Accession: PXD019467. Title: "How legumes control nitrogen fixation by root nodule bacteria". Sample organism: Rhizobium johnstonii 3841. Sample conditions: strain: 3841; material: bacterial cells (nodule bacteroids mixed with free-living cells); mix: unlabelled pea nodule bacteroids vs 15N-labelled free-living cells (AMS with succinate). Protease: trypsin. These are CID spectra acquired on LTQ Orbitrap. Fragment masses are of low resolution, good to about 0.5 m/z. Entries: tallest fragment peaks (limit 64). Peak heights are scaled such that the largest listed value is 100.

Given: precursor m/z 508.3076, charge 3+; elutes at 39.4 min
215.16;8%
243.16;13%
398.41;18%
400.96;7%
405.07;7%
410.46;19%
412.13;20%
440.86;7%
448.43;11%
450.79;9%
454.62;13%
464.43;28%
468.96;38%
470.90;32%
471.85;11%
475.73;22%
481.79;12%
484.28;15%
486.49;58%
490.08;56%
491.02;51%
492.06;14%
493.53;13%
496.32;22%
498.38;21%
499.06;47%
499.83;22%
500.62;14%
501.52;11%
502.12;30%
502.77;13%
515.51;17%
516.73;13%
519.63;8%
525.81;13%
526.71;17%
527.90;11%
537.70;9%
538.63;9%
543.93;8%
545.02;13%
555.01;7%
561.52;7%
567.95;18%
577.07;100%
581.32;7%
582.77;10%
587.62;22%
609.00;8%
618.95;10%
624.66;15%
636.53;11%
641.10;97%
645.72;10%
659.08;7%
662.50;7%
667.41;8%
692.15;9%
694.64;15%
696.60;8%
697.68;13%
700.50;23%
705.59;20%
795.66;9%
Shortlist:
#1 IEKPFAHLTIVVR: high
Modified residues: none; Molecular formula: C72H119N19O17; Share of listed intensity explained: 34%; Bonds covered: 6 of 12; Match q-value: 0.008; Observed mass: 1521.901 Da
Identified fragments:
mz,ion
486.49,y4
587.62,y5
700.50,y6
577.07,y10^2
641.10,y11^2
705.59,y12^2
470.90,y12^3
243.16,b2
468.96,b8^2
696.60,y12-H2O^2
215.16,a2